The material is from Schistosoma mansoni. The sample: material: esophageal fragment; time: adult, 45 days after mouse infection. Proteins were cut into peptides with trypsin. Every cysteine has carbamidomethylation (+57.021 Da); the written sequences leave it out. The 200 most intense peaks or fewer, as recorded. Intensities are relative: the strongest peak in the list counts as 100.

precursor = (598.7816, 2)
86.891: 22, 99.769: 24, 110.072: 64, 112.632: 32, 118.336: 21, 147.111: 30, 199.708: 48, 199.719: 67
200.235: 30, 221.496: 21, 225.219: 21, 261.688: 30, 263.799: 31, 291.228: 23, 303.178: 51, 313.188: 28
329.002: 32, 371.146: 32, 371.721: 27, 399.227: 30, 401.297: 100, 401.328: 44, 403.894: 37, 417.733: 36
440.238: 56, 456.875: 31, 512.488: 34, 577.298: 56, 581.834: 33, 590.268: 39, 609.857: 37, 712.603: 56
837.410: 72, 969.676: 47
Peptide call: QSGSPYHHAGR, probability 90%
PTMs: none | Cleavages seen: 4 of 10 | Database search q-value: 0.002 | Protein match: Putative dnaj homolog subfamily B member 2, 6, 8 (G4VPH9) | Residues the ladder does not order: Q1-S4, P5-Y6, A9-R11
Assigned peaks:
- 303.178: y_3+
- 440.238: y_4+
- 577.298: y_5+
- 837.410: y_7+
- 590.268: precursor-NH3++
- 110.072: imm(H)